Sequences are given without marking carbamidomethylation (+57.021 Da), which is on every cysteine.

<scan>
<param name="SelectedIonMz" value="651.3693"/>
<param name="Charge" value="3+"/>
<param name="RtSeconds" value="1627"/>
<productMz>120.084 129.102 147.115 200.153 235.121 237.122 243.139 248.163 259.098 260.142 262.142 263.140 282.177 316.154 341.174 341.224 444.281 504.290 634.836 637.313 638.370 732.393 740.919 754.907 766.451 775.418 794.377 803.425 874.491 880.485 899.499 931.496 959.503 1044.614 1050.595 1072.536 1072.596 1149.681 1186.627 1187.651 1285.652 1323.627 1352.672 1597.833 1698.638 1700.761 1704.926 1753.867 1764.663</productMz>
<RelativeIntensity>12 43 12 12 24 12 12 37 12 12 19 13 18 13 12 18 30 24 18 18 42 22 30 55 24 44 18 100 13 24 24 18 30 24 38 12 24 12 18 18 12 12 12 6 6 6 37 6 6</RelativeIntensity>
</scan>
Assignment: AIRYPMAVGLNKGHPVTK - very strong
PTMs: none; Formula: C88H146N26O22S; Calculated mass: 1951.0826 Da; Mass error: +1.8 ppm; Explained intensity: 56%; Bond coverage: 12 of 17; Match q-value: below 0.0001; Observed mass: 1951.086 Da
Labelled peaks:
y1-H2O: 129.102
y1: 147.115
y2: 248.163
b3: 341.224
y4: 444.281
b4: 504.290
y6: 638.370
b6: 732.393
b14++: 754.907
y7: 766.451
b7: 803.425
y8: 880.485
b9: 959.503
y10: 1050.595
b10: 1072.596
y11: 1149.681
b11: 1186.627
b16: 1704.926

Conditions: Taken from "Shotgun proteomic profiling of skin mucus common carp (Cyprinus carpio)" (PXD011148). Derived from Cyprinus carpio. The study examines how common carp skin mucus proteins change after exposure to the ciliate parasite Ichthyophthirius multifiliis. Fish were exposed by cohabitation with naturally infected gourami, and their skin mucus was sampled at 1 and 9 days post-exposure, alongside non-exposed controls (3 fish per group). Sample details: material: skin mucus; treatment: Ichthyophthirius multifiliis exposure by cohabitation; time: 9 days post-exposure; group: exposed 9 days. Cleavage enzyme: trypsin. Analysis was carried out on TripleTOF 5600.